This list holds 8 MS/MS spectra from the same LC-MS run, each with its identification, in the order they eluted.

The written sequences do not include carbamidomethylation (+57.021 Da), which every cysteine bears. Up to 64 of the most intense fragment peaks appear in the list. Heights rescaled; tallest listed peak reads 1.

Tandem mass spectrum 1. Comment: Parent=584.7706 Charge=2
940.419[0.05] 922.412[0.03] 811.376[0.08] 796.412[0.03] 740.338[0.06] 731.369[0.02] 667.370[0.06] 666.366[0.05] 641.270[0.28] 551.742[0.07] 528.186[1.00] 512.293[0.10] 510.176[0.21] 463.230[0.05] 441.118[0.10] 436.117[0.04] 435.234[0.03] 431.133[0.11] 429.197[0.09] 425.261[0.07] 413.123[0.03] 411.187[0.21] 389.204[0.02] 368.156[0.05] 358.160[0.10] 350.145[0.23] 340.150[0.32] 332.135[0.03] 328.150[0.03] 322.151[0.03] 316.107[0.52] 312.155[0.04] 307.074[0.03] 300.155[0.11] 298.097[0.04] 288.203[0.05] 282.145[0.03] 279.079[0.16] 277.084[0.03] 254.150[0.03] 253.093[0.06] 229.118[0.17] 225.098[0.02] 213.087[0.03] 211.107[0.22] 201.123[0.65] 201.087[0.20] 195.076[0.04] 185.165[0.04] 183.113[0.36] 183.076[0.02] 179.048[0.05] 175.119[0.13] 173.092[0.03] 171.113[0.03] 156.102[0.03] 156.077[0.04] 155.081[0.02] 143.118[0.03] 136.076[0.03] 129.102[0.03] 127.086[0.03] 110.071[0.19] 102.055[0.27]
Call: EVEAVIPDHC [0.99]
Species: Homo sapiens; Order not fixed by the main ion series: E1-V2
Fragment ions: y4 (528.186), a2 (201.123), y2 (316.107), b3-H2O (340.150), y5 (641.270), a1 (102.055), internal PDH (350.145), b2-H2O (211.107), y4-H2O (510.176), b4-H2O (411.187), internal EA (201.087), imm H (110.071), b2 (229.118), internal VEA (300.155), y3 (431.133), b3 (358.160), b4 (429.197), y7 (811.376), internal DH (253.093), y6 (740.338), y8 (940.419), internal IPDH (463.230), y1 (179.048), y2-H2O (298.097), internal AV (171.113), internal VEA-H2O (282.145), internal PD (213.087), internal AV-CO (143.118), internal EA-CO (173.092), y3-H2O (413.123), y8-H2O (922.412), internal EA-H2O (183.076), internal DH-CO (225.098)

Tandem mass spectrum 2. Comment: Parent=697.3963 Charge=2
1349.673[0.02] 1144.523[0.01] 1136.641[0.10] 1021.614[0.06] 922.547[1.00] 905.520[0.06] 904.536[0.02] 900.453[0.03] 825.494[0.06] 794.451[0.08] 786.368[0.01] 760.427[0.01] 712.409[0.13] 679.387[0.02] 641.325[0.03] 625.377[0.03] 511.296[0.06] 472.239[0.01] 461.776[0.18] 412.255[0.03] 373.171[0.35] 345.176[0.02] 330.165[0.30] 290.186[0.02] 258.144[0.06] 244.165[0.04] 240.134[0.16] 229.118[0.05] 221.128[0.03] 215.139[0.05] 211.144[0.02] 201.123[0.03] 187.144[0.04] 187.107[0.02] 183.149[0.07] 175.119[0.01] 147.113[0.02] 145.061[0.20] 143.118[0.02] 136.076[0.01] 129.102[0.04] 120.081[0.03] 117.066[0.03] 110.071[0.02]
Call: [Carbamyl]-TIDVPISGRPAPK [0.99]
Species: Homo sapiens; Order not fixed by the main ion series: G8-R9, P10-A11
Fragment ions: y9 (922.547), b3 (373.171), b1 (145.061), y9++ (461.776), b2-H2O (240.134), y7 (712.409), y11 (1136.641), internal PI-CO (183.149), y8 (825.494), y10 (1021.614), b2 (258.144), y9-NH3 (905.520), internal PISGR (511.296), internal ID (229.118), y2 (244.165), y1-H2O (129.102), a1 (117.066), y6 (625.377), y4 (412.255), internal IS (201.123), y1 (147.113), y9-H2O (904.536), a3 (345.176), internal PI (211.144), b4 (472.239)

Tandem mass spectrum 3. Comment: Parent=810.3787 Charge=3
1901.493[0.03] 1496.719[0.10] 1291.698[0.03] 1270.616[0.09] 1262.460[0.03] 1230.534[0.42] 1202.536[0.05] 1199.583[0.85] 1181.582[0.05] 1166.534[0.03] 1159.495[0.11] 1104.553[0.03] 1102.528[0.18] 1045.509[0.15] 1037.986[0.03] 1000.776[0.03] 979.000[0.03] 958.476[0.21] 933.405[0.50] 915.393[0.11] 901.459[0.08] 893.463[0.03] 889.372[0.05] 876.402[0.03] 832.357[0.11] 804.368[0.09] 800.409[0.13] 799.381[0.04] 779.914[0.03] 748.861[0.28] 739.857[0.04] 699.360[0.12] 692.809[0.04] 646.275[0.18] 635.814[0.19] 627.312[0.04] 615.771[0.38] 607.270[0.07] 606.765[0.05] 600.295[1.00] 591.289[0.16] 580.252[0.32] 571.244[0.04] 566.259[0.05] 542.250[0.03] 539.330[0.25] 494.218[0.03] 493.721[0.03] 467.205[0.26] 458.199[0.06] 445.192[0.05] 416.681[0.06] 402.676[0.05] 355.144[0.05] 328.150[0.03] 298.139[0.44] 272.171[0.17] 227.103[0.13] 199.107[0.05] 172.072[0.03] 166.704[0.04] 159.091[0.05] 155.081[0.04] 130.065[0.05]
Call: PPCPGHWTPEAPGSGTTCPGLPR [0.99]
Species: Homo sapiens; Order not fixed by the main ion series: P2-C3, P4-H6, P9-E10, P19-L21, P22-R23
Fragment ions: y12++ (600.295), y12 (1199.583), b8 (933.405), internal PEA (298.139), b11 (1230.534), b11++ (615.771), b10++ (580.252), y15++ (748.861), b8++ (467.205), y5 (539.330), y9 (958.476), y13++ (635.814), b6 (646.275), y11 (1102.528), y2 (272.171), y12-H2O++ (591.289), y10 (1045.509), internal PE (227.103), y7 (800.409), y6 (699.360), b7 (832.357), b10 (1159.495), b8-H2O (915.393), y15 (1496.719), prec-H2O+++ (804.368), y13 (1270.616), y8 (901.459), b11-H2O++ isotope (607.270), b8-H2O++ (458.199), b7++ (416.681), imm W (159.091), internal TP (199.107), b3 (355.144), y12-H2O (1181.582), a11 (1202.536), b11-H2O++ (606.765), y16++ (799.381), b13++ (692.809), internal PG (155.081), y15-H2O++ (739.857), b10-H2O++ (571.244), internal TPE (328.150), y22++ (1166.534), y20++ (1037.986)

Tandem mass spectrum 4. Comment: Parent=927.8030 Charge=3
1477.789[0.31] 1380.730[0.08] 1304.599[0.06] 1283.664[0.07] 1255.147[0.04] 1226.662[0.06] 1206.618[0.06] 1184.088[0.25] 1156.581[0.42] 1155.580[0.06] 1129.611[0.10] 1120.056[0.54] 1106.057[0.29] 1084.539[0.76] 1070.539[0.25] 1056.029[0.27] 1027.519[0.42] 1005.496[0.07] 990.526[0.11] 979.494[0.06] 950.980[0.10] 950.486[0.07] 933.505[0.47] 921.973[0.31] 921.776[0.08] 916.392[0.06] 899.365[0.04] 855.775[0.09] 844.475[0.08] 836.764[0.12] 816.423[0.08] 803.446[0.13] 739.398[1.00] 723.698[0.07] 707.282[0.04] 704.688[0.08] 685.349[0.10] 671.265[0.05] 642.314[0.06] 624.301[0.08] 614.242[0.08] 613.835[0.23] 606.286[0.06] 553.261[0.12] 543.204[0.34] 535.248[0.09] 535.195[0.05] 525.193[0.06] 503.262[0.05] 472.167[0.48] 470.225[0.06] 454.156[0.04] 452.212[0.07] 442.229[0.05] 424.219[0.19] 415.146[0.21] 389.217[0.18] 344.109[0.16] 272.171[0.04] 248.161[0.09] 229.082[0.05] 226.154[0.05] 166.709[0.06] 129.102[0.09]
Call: ESGPVTACNPYKPPGPPSTPEVSAITK [0.99]
Species: Homo sapiens; Order not fixed by the main ion series: E1-S2, P4-V5, P10-Y11, P14-G15, P17-T19, P20-I25, T26-K27
Fragment ions: y15++ (739.398), y18++ (933.505), y22++ (1156.581), y15 (1477.789), y21++ (1106.057), y20++ (1070.539), y12++ (613.835), internal PYK (389.217), y16++ (803.446), y24+++ (836.764), b6-H2O (553.261), y19++ (990.526), y11 (1129.611), y1-H2O (129.102), y2 (248.161), y25+++ (855.775), y8 (844.475), y14 (1380.730), b7-H2O (624.301), b5-H2O (452.212), y12 (1226.662), b12 (1304.599), b5 (470.225), b7 (642.314), a5 (442.229), internal CNPY (535.195), internal KP (226.154), internal NPYK (503.262)

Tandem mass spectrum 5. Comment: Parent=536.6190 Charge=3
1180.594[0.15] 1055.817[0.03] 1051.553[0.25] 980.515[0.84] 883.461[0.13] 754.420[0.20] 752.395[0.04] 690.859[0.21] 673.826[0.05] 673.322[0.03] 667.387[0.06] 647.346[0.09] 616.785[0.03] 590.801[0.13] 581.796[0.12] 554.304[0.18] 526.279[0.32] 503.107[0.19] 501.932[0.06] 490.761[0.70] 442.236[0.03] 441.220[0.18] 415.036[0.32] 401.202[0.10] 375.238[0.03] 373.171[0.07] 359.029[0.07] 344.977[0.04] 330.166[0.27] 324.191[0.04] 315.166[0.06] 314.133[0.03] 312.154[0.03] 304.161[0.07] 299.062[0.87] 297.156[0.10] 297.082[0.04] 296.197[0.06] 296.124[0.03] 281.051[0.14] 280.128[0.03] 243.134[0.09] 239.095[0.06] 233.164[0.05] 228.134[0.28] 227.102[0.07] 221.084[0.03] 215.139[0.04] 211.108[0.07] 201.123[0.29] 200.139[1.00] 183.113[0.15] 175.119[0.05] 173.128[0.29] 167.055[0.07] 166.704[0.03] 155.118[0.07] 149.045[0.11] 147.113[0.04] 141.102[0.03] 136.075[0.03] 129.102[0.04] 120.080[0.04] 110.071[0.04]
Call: NLSLEAPESILHER [0.99]
Species: Homo sapiens; Order not fixed by the main ion series: N1-L2
Fragment ions: a2 (200.139), y8 (980.515), y8++ (490.761), y9++ (526.279), internal LS (201.123), internal LS-CO (173.128), b2 (228.134), internal SLE (330.166), y9 (1051.553), y12++ (690.859), y6 (754.420), y4 (554.304), y3 (441.220), internal LS-H2O (183.113), y10 (1180.594), y7 (883.461), y10++ (590.801), y10-H2O++ (581.796), internal SLEA (401.202), b3-H2O (297.156), y11++ (647.346), internal LE (243.134), b2-NH3 (211.108), internal PE (227.102), y2 (304.161), b3 (315.166), y5 (667.387), y1 (175.119), imm H (110.071), internal LE-CO (215.139), internal PES (314.133), internal PES-H2O (296.124), internal SLE-H2O (312.154), y7++ (442.236)

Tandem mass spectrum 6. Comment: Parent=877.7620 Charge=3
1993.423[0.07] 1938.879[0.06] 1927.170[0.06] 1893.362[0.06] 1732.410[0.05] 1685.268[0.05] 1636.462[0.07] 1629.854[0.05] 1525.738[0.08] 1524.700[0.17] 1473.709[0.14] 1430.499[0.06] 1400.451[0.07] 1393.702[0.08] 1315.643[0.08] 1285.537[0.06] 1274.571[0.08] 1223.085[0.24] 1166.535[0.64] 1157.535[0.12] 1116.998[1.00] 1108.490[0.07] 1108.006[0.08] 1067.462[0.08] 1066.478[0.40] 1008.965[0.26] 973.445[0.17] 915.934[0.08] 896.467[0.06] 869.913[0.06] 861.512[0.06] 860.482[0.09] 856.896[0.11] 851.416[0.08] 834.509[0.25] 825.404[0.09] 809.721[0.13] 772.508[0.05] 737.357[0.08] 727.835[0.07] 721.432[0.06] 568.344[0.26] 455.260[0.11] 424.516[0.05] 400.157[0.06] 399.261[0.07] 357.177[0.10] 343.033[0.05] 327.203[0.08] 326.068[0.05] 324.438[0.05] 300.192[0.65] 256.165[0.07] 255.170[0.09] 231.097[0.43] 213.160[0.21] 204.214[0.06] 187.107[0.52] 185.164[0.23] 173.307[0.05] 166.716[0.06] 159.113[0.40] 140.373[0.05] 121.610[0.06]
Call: SVIVTDADEDISASHTLTEEELEK [0.90]
Species: Homo sapiens; Order not fixed by the main ion series: S1-V2, D10-I11, S12-A13, S14-K24
Fragment ions: y20++ (1116.998), b3 (300.192), y21++ (1166.535), b2 (187.107), internal TE (231.097), y19++ (1066.478), a2 (159.113), y18++ (1008.965), y22++ (1223.085), internal VI-CO (185.164), internal VI (213.160), y17++ (973.445), y13 (1473.709), y21-H2O++ (1157.535), y20-H2O++ (1108.006), y15++ (851.416), y13++ (737.357), y16++ (915.934), y11 (1315.643), y20-NH3++ (1108.490), b4 (399.261)

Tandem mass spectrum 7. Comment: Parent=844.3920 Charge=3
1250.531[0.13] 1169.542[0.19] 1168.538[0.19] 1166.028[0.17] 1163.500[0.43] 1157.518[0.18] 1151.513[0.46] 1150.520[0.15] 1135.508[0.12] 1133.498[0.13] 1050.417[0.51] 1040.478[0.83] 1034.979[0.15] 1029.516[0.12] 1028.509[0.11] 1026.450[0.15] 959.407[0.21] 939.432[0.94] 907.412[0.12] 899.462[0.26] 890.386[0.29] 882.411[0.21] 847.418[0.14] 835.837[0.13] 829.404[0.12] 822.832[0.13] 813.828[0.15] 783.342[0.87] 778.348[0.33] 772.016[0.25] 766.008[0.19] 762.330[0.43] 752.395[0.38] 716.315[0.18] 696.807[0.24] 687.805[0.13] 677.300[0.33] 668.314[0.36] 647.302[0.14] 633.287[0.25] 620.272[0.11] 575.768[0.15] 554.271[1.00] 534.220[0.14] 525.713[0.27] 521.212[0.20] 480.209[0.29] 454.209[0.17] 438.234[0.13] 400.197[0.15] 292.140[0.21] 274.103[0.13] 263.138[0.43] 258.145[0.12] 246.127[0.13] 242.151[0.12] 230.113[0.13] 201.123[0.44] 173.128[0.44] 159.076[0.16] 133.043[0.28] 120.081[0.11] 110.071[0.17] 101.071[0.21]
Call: VTPN[Deamidated]GYTLDQCIQTGVDNPGHPF [0.99]
Species: Homo sapiens; Order not fixed by the main ion series: V1-T2, P3-Y6, T7-L8, D9-C11, P19-G20, P22-F23
Fragment ions: y5 (554.271), y9 (939.432), y7 (783.342), y10 (1040.478), y11-NH3 (1151.513), a2 (173.128), b2 (201.123), y2 (263.138), y6 (668.314), imm C(cam) (133.043), b6 (633.287), internal PGH (292.140), imm Q (101.071), y8 (882.411), y11 isotope (1169.542), y11 (1168.538), imm H (110.071), y21++ (1166.028), internal TG (159.076), y11-H2O (1150.520), y11-H2O++ (575.768), y3 (400.197), internal PN[Deamidated]GYTL (647.302), internal PN[Deamidated]GYT (534.220), b8 (847.418), b11 (1250.531), internal QT (230.113), internal TGV (258.145), b8-H2O (829.404), internal IQ (242.151), imm F (120.081)

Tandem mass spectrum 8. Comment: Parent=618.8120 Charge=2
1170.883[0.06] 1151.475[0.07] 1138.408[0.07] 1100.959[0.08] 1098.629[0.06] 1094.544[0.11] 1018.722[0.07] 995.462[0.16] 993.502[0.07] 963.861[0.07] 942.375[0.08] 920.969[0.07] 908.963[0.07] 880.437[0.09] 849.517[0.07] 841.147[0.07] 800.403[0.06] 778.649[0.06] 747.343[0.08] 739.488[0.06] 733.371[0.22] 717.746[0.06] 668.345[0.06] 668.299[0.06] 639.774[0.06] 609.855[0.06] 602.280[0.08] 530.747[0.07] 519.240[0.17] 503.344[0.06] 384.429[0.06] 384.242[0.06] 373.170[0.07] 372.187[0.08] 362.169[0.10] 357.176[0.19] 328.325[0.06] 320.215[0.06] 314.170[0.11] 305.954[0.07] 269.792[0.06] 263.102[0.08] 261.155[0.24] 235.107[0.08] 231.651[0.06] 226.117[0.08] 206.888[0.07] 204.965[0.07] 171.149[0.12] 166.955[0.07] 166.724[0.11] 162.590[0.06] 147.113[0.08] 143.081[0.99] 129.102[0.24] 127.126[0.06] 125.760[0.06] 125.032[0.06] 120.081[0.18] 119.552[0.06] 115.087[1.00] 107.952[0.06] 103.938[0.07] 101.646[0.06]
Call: [Carbamyl]-VVDFLTEENK [0.99]
Species: Homo sapiens; Order not fixed by the main ion series: L5-T6
Fragment ions: a1 (115.087), b1 (143.081), y1-H2O (129.102), y2 (261.155), y6 (733.371), b3 (357.176), imm F (120.081), y4 (519.240), y8 (995.462), y9 (1094.544), internal VDF (362.169), y7 (880.437), y1 (147.113), internal DF-CO (235.107), internal DF (263.102), y5-H2O (602.280), y3-H2O (372.187), y3-NH3 (373.170)

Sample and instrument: The sample analysed here came from Homo sapiens. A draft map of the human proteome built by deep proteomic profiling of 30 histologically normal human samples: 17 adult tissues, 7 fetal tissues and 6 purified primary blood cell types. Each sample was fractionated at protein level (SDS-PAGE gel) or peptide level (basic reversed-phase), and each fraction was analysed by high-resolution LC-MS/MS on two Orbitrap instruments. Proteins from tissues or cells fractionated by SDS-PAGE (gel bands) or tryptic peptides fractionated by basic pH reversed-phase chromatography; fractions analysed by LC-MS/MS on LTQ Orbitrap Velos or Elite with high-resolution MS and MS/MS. Recorded for this sample: clinical group: histologically normal; time: adult; material: heart; extract: basic reversed-phase peptide fractionation; method: basic reversed-phase fractionation, LTQ Orbitrap Velos; fraction: 05. Fragmentation by HCD.